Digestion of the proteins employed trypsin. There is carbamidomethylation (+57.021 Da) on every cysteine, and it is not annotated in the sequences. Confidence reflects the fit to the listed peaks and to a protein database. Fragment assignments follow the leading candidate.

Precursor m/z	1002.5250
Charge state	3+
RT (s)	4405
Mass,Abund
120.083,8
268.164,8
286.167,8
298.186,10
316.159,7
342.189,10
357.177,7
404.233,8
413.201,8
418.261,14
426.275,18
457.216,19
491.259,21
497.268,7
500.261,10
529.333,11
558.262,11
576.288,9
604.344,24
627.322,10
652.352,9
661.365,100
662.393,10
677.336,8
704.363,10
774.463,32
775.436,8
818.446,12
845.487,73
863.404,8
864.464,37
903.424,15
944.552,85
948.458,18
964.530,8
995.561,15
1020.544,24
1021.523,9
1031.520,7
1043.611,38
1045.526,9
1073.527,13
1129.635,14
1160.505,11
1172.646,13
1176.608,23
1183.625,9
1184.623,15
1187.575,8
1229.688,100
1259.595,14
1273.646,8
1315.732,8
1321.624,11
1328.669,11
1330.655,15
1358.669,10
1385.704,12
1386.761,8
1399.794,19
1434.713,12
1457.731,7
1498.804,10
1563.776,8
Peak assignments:
404.233: y4
491.259: y5
604.344: y6
661.365: y7
845.487: y9
944.552: y10
1043.611: y11
1229.688: y13
1399.794: y15
1315.732: y26++
704.363: b6
1045.526: b9
1273.646: b11
1330.655: b12
1031.520: b19++
316.159: y3-NH3
558.262: b5-H2O
1328.669: b26-NH3++
357.177: int. EGIG
413.201: int. DPSL
426.275: int. PSLK
120.083: imm. F
Ranked matches:
1) YDPSLKPPFDIGFEGIGEVVALGLSASAR (almost certain, 99%)
Calculated mass: 3004.5546 Da; Error: -0.5 ppm; Share of listed intensity explained: 53%; Cleavages seen: 14 of 28; Order taken from the database: Y1-P3, S4-K6, P7-F9, D10-I11, F13-E14, G15-I16, G17-E18, A21-L22, A26-R29